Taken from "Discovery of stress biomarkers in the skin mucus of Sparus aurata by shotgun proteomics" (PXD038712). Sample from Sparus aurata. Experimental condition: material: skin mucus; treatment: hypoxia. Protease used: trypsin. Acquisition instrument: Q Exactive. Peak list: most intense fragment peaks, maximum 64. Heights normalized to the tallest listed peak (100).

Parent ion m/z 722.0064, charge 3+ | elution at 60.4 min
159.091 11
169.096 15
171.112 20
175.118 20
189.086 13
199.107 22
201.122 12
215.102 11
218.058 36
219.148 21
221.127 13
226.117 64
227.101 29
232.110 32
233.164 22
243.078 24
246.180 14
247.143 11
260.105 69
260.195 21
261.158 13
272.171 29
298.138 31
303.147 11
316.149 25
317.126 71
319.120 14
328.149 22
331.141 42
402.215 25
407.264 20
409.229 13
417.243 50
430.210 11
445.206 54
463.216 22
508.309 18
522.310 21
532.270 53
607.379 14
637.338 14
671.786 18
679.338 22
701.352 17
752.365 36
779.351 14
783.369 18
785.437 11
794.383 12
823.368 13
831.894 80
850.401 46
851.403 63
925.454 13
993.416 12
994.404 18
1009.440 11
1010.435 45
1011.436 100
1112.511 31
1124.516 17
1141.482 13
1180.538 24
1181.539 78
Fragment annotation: 831.894 y14^2+; 752.365 y6; 1112.511 y9; 272.171 y2; 522.310 y4; 175.118 y1; 783.369 y13^2+; 637.338 y5; 409.229 y3
Best match: SSPETPPQEVTC[Carbamidomethyl]VDDIHPR (0.90)
Modifications: carbamidomethylation on C12
Elemental formula: C90H142N26O34S
Theoretical neutral mass: 2162.9902 Da
Protein: Inositol polyphosphate-5-phosphatase F (INPP5F, A0A671Y1V9)
Observed mass: 2162.997 Da
Order taken from the database: S1-T5, P7-V10, T11-V13